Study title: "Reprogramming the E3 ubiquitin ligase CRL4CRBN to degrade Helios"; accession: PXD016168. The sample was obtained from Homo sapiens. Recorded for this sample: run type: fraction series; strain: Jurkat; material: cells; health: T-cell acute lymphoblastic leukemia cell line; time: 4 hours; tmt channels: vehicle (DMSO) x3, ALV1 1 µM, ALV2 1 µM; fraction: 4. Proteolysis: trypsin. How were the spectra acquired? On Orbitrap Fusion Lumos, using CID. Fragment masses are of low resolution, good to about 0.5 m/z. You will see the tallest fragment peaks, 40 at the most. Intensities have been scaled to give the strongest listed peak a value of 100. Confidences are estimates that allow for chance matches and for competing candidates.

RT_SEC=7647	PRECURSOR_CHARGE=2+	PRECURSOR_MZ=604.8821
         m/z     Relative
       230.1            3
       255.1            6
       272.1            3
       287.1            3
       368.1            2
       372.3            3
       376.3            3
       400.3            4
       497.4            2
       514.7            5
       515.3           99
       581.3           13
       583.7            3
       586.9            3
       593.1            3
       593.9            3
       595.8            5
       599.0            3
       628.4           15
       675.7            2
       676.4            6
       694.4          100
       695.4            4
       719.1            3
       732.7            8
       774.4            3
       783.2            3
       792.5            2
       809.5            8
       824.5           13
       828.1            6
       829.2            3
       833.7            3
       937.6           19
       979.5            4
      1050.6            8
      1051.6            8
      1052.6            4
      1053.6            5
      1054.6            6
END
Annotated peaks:
| m/z | ion |
|---|---|
| 272.1 | y2 |
| 581.3 | y5 |
| 694.4 | y6 |
| 809.5 | y7 |
| 287.1 | b1 |
| 400.3 | b2 |
| 515.3 | b3 |
| 628.4 | b4 |
| 824.5 | b6 |
| 937.6 | b7 |
| 255.1 | y2-NH3 |
| 368.1 | y3-NH3 |
| 676.4 | y6-H2O |
| 792.5 | y7-NH3 |
| 372.3 | a2 |
| 595.8 | prec-H2O^2+ |
| 695.4 | y6 iso1 |
Candidate: [TMT6plex]-GIDIPVLPR (confident, 99%)
Molecular formula: C53[13C]4H98N13[15N]O14
Mass error: +0.4 ppm
Share of listed intensity explained: 77%
Bonds covered: 6 of 8
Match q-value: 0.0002
Protein's organism: Homo sapiens